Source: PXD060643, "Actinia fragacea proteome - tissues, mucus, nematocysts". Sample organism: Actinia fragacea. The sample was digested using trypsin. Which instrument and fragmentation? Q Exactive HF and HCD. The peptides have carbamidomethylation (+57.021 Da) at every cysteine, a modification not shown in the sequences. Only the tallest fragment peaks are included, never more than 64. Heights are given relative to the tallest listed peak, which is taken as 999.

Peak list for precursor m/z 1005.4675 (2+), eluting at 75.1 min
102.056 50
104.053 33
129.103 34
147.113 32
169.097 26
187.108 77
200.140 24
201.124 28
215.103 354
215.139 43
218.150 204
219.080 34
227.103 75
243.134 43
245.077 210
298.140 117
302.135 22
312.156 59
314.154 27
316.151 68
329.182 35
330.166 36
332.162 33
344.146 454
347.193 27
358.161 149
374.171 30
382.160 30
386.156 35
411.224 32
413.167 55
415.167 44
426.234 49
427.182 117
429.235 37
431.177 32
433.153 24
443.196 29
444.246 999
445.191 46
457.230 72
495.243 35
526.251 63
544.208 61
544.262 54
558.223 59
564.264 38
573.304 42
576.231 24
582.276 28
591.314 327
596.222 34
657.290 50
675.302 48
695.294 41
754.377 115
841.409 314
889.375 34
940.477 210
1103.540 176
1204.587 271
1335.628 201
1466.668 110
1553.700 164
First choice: VDELSMMTYVSYFPEAK
Confidence: 0.99
Also possible: none
Calculated monoisotopic mass: 2008.9162 Da
Precursor error: +2.1 ppm
Matched intensity: 87%
Bonds covered: 15 of 16
Precursor neutral mass: 2008.920 Da
Order taken from the database: V1-D2
Assigned peaks:
444.246 → y4
344.146 → b3
215.103 → b2
591.314 → y5
841.409 → y7
1204.587 → y10
245.077 → internal DE
940.477 → y8
218.150 → y2
1335.628 → y11
1103.540 → y9
1553.700 → y13
358.161 → internal DEL
298.140 → internal PEA
754.377 → y6
1466.668 → y12
187.108 → a2
227.103 → internal PE
457.230 → b4
316.151 → a3
526.251 → b5-H2O
544.262 → b5
657.290 → b6-H2O
102.056 → E immonium
426.234 → y4-H2O
675.302 → b6
445.191 → internal DELS
243.134 → internal EL
215.139 → internal EL-CO
573.304 → y5-H2O
429.235 → a4
330.166 → y3-NH3
329.182 → y3-H2O
889.375 → b8-H2O
129.103 → y1-H2O
219.080 → internal SM
332.162 → internal LSM
104.053 → M immonium
147.113 → y1
374.171 → internal FPE
201.124 → y2-NH3
314.154 → internal LSM-H2O
347.193 → y3
200.140 → y2-H2O